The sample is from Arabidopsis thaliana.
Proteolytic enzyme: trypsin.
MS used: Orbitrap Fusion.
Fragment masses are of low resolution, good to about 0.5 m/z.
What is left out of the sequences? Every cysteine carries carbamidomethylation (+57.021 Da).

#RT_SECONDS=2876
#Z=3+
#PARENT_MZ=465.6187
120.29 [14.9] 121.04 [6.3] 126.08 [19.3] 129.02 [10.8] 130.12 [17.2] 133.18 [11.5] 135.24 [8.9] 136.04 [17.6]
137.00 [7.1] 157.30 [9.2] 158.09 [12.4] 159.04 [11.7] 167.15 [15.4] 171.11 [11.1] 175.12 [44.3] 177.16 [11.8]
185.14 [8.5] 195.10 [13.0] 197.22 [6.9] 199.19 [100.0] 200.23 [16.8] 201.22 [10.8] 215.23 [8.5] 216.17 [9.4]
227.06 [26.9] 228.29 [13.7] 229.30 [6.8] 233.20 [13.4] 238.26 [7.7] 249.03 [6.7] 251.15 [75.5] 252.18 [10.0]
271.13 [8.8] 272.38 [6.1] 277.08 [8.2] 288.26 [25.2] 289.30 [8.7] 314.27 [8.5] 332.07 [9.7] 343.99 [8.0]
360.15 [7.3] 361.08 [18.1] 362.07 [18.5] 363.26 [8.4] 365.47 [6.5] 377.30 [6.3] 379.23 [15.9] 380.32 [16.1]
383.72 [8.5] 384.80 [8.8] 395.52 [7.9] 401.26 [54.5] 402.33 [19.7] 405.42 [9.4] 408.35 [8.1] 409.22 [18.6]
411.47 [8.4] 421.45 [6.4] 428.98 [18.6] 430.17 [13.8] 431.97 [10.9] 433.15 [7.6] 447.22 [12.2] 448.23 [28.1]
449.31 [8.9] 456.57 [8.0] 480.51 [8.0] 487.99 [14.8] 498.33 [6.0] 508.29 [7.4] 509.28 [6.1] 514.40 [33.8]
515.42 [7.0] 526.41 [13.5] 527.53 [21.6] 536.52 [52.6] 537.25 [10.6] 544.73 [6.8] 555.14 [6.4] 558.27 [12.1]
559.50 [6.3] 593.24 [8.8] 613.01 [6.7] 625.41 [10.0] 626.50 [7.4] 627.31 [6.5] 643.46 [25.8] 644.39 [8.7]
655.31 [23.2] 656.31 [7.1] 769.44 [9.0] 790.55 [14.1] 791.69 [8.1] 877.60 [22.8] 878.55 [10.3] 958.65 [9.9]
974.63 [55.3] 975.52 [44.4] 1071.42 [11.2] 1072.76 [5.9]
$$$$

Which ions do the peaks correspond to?
175.12 (y1 +R); 288.26 (y2 +L); 401.26 (y3 +L); 514.40 (y4 +I); 643.46 (y5 +E); 790.55 (y6 +F); 877.60 (y7 +S); 974.63 (y8 +P); 487.99 (y8(2+)); 536.52 (y9(2+) +P); 421.45 (b4); 158.09 (y1-NH3); 625.41 (y5-H2O); 199.19 (a2); 402.33 (y3 iso1); 515.42 (y4 iso1); 644.39 (y5 iso1); 791.69 (y6 iso1); 878.55 (y7 iso1)

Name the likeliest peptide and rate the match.
LIPPPSFEILLR (almost certain)

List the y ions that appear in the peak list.
y1, y2, y3, y4, y5, y6, y7, y8 and y9.

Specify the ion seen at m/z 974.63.
Ion y8 is the peak at m/z 974.63: the last 8 residues (PSFEILLR), charge 1+.